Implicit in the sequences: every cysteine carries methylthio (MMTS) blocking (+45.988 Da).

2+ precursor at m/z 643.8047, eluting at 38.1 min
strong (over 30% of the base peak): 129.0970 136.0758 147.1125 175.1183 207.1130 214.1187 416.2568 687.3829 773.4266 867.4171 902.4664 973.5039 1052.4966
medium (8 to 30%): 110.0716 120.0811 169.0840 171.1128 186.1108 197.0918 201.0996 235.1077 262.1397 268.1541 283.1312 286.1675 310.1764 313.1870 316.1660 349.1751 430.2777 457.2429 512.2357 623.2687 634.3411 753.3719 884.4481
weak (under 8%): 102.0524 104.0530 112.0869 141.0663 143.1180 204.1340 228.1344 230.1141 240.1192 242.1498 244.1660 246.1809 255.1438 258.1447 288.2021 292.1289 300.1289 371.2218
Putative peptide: AYGQNIQYSDK
ID confidence: high
Elemental formula: C56H83N15O20; Calculated monoisotopic mass: 1285.5939 Da; Explained intensity: 35%; Cleavages seen: 8 of 10; Species: Gallus gallus; Observed mass: 1285.595 Da
Matched peaks:
- Imm-Y, 136.0758
- a2, 207.1130
- y9, 1052.4966
- y7, 867.4171
- y1, 147.1125
- y4, 512.2357
- b2, 235.1077
- y3, 349.1751
- y5-NH3, 623.2687
- y6, 753.3719
- y2, 262.1397
- internal GQN, 300.1289
- b3, 292.1289

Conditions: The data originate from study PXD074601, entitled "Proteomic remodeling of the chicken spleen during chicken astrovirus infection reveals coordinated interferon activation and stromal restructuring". The biological material was derived from Gallus gallus. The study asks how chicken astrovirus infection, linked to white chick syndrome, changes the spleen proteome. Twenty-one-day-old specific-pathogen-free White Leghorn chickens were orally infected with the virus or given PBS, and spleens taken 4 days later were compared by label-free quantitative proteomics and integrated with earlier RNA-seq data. Experimental condition: strain: specific-pathogen-free White Leghorn; material: spleen; time: 4 days post-infection. Proteolysis was carried out with trypsin. Measurements were performed with Q Exactive as the instrument.